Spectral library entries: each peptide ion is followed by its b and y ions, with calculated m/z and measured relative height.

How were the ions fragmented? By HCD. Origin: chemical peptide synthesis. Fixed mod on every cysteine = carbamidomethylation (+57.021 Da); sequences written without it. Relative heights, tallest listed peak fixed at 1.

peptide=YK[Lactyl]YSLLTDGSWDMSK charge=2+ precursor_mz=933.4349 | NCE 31
147.113 ... 0.164 (y1)
234.145 ... 0.139 (y2)
364.187 ... 1.000 (b2)
365.185 ... 0.358 (y3)
463.190 ... 0.037 (y8^2)
480.212 ... 0.190 (y4)
527.250 ... 0.331 (b3)
570.255 ... 0.026 (y10^2)
614.282 ... 0.058 (b4)
666.292 ... 0.161 (y5)
727.366 ... 0.032 (b5)
751.346 ... 0.031 (b12^2)
753.324 ... 0.029 (y6)
810.345 ... 0.276 (y7)
860.382 ... 0.010 (b14^2)
925.372 ... 0.141 (y8)
1026.420 ... 0.453 (y9)
1056.525 ... 0.034 (b8)
1139.504 ... 0.205 (y10)
1252.588 ... 0.108 (y11)
1339.620 ... 0.101 (y12)
1502.683 ... 0.262 (y13)

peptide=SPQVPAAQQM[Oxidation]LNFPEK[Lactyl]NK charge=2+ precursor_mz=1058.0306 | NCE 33
147.113 ... 0.189 (y1)
185.092 ... 0.119 (b2)
261.156 ... 0.136 (y2)
313.151 ... 0.754 (b3)
412.219 ... 0.599 (b4)
461.272 ... 0.161 (y3)
651.346 ... 0.068 (b7)
687.367 ... 1.000 (y5)
834.436 ... 0.245 (y6)
852.425 ... 0.142 (y14^2)
948.479 ... 0.227 (y7)
1014.515 ... 0.267 (y17^2)
1061.563 ... 0.143 (y8)
1208.598 ... 0.081 (y9)
1336.657 ... 0.093 (y10)
1464.715 ... 0.086 (y11)
1525.747 ... 0.194 (b14)
1703.842 ... 0.471 (y14)

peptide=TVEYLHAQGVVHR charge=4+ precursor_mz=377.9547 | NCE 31
156.593 ... 0.106 (y2^2)
175.119 ... 0.482 (y1)
201.123 ... 0.521 (b2)
206.127 ... 0.292 (y3^2)
255.661 ... 0.020 (y4^2)
284.172 ... 0.062 (y5^2)
301.835 ... 0.148 (y8^3)
312.178 ... 0.633 (y2)
330.166 ... 0.022 (b3)
339.530 ... 0.064 (y9^3)
348.201 ... 0.011 (y6^2)
372.190 ... 0.003 (b6^2)
383.720 ... 0.102 (y7^2)
393.884 ... 0.037 (y10^3)
411.246 ... 1.000 (y3)
436.898 ... 0.011 (y11^3)
452.249 ... 0.595 (y8^2)
471.738 ... 0.004 (b8^2)
500.248 ... 0.016 (b9^2)
508.791 ... 0.212 (y9^2)
510.315 ... 0.112 (y4)
567.336 ... 0.323 (y5)
590.323 ... 0.214 (y10^2)
599.317 ... 0.105 (b11^2)
654.844 ... 0.160 (y11^2)
695.395 ... 0.121 (y6)
743.372 ... 0.015 (b6)
766.432 ... 0.262 (y7)
903.491 ... 0.055 (y8)
999.489 ... 0.015 (b9)
1016.575 ... 0.003 (y9)
1098.558 ... 0.006 (b10)

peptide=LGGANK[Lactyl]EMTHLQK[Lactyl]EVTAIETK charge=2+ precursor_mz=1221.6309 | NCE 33
147.113 ... 0.779 (y1)
171.113 ... 0.241 (b2)
228.134 ... 0.311 (b3)
299.171 ... 0.514 (b4)
413.214 ... 0.573 (b5)
613.330 ... 0.776 (b6)
742.373 ... 1.000 (b7)
873.413 ... 0.318 (b8)

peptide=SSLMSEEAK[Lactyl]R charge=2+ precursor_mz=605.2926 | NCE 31
175.071 ... 0.139 (b2)
175.119 ... 0.313 (y1)
288.155 ... 0.517 (b3)
375.235 ... 0.162 (y2)
396.198 ... 0.065 (y6^2)
419.196 ... 0.040 (b4)
446.272 ... 0.128 (y3)
461.719 ... 0.025 (y7^2)
518.261 ... 0.012 (y8^2)
575.315 ... 0.245 (y4)
704.357 ... 0.260 (y5)
764.313 ... 0.007 (b7)
791.389 ... 1.000 (y6)
835.350 ... 0.026 (b8)
922.430 ... 0.563 (y7)
1035.514 ... 0.107 (y8)
1122.546 ... 0.005 (y9)

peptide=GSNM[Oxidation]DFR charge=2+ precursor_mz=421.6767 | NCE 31
145.061 ... 0.335 (b2)
175.119 ... 0.395 (y1)
259.104 ... 0.060 (b3)
292.628 ... 0.061 (y4^2)
322.187 ... 1.000 (y2)
349.650 ... 0.245 (y5^2)
393.166 ... 0.073 (y6^2)
406.139 ... 0.026 (b4)
437.214 ... 0.448 (y3)
521.166 ... 0.015 (b5)
584.250 ... 0.351 (y4)
668.234 ... 0.006 (b6)
698.293 ... 0.310 (y5)
785.325 ... 0.003 (y6)

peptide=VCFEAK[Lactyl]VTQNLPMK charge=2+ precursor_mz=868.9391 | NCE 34
147.113 ... 0.245 (y1)
278.153 ... 0.147 (y2)
375.206 ... 1.000 (y3)
488.290 ... 0.148 (y4)
602.333 ... 0.127 (y5)
730.392 ... 0.066 (y6)
831.439 ... 0.454 (y7)
930.508 ... 0.360 (y8)
1130.624 ... 0.218 (y9)
1201.661 ... 0.235 (y10)
1330.703 ... 0.118 (y11)
1477.772 ... 0.127 (y12)

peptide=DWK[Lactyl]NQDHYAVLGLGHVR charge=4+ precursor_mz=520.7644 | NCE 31
175.119 ... 0.587 (y1)
206.127 ... 0.110 (y3^2)
234.638 ... 0.164 (y4^2)
274.187 ... 0.170 (y2)
291.180 ... 0.050 (y5^2)
302.114 ... 0.328 (b2)
319.690 ... 0.233 (y6^2)
362.214 ... 0.034 (y10^3)
376.232 ... 0.212 (y7^2)
387.165 ... 0.026 (b8^3)
411.246 ... 0.154 (y3)
425.767 ... 0.043 (y8^2)
468.268 ... 0.960 (y4)
498.712 ... 0.028 (b7^2)
526.943 ... 0.089 (y14^3)
538.263 ... 0.029 (b13^3)
557.271 ... 0.030 (b14^3)
581.352 ... 0.256 (y5)
593.648 ... 0.351 (y15^3)
611.346 ... 0.041 (y11^2)
616.273 ... 0.005 (b4)
638.373 ... 1.000 (y6)
668.860 ... 0.037 (y12^2)
744.331 ... 0.017 (b5)
751.457 ... 0.452 (y7)
789.910 ... 0.014 (y14^2)
850.526 ... 0.251 (y8)
859.358 ... 0.089 (b6)
889.968 ... 0.030 (y15^2)
921.563 ... 0.129 (y9)
953.466 ... 0.085 (b16^2)
1084.626 ... 0.118 (y10)
1230.517 ... 0.044 (b9)
1499.691 ... 0.010 (b12)

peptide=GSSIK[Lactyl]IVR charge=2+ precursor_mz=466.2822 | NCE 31
145.061 ... 0.152 (b2)
175.119 ... 0.287 (y1)
232.093 ... 0.059 (b3)
274.187 ... 0.242 (y2)
294.197 ... 0.106 (y4^2)
345.177 ... 0.031 (b4)
350.739 ... 0.148 (y5^2)
387.271 ... 0.531 (y3)
394.255 ... 0.062 (y6^2)
437.771 ... 0.004 (y7^2)
545.293 ... 0.016 (b5)
587.388 ... 1.000 (y4)
658.377 ... 0.021 (b6)
700.472 ... 0.262 (y5)
757.445 ... 0.006 (b7)
787.504 ... 0.259 (y6)
874.536 ... 0.002 (y7)

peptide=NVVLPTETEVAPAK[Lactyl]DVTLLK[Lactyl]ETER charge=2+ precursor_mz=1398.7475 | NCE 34
175.119 ... 0.087 (y1)
214.119 ... 0.695 (b2)
313.187 ... 0.826 (b3)
405.209 ... 0.071 (y3)
426.271 ... 0.062 (b4)
534.252 ... 0.079 (y4)
734.368 ... 0.142 (y5)
847.452 ... 0.107 (y6)
960.536 ... 0.082 (y7)
1061.584 ... 0.083 (y8)
1160.652 ... 0.213 (y9)
1275.679 ... 0.107 (y10)
1475.795 ... 0.053 (y11)
1643.885 ... 1.000 (y13)
1714.922 ... 0.418 (y14)
1813.991 ... 0.105 (y15)

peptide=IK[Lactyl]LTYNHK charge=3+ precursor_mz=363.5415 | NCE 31
142.589 ... 0.046 (y2^2)
147.113 ... 0.339 (y1)
199.611 ... 0.064 (y3^2)
281.143 ... 0.102 (y4^2)
284.172 ... 0.398 (y2)
314.207 ... 1.000 (b2)
331.666 ... 0.129 (y5^2)
388.208 ... 0.260 (y6^2)
398.215 ... 0.499 (y3)
403.226 ... 0.004 (b6^2)
427.292 ... 0.315 (b3)
471.756 ... 0.029 (b7^2)
488.267 ... 0.521 (y7^2)
528.339 ... 0.169 (b4)
561.278 ... 0.498 (y4)
662.326 ... 0.896 (y5)
691.403 ... 0.002 (b5)
775.410 ... 0.172 (y6)
805.445 ... 0.005 (b6)

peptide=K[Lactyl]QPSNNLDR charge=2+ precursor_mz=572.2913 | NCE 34
175.119 ... 0.108 (y1)
290.146 ... 0.010 (y2)
329.182 ... 0.162 (b2)
403.230 ... 0.006 (y3)
408.204 ... 0.073 (y7^2)
517.273 ... 0.013 (y4)
631.316 ... 0.023 (y5)
718.348 ... 0.054 (y6)
815.401 ... 1.000 (y7)
943.459 ... 0.021 (y8)

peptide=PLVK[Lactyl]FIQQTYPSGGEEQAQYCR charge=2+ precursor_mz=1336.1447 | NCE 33
175.119 ... 0.268 (y1)
211.144 ... 1.000 (b2)
310.213 ... 0.388 (b3)
510.329 ... 0.777 (b4)
657.397 ... 0.603 (b5)
898.540 ... 0.285 (b7)

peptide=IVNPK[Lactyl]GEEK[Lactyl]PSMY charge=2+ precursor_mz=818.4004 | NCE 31
182.081 ... 0.306 (y1)
213.160 ... 0.409 (b2)
313.122 ... 0.641 (y2)
327.203 ... 0.354 (b3)
400.154 ... 0.116 (y3)
424.255 ... 0.017 (b4)
478.207 ... 0.054 (y7^2)
497.206 ... 1.000 (y4)
570.301 ... 0.046 (b9^2)
624.372 ... 0.231 (b5)
655.303 ... 0.010 (y10^2)
662.343 ... 0.007 (b11^2)
681.393 ... 0.102 (b6)
697.323 ... 0.105 (y5)
810.436 ... 0.163 (b7)
939.478 ... 0.222 (b8)
1139.594 ... 0.395 (b9)
1236.647 ... 0.019 (b10)
1309.598 ... 0.011 (y10)
1323.679 ... 0.025 (b11)
1423.641 ... 0.002 (y11)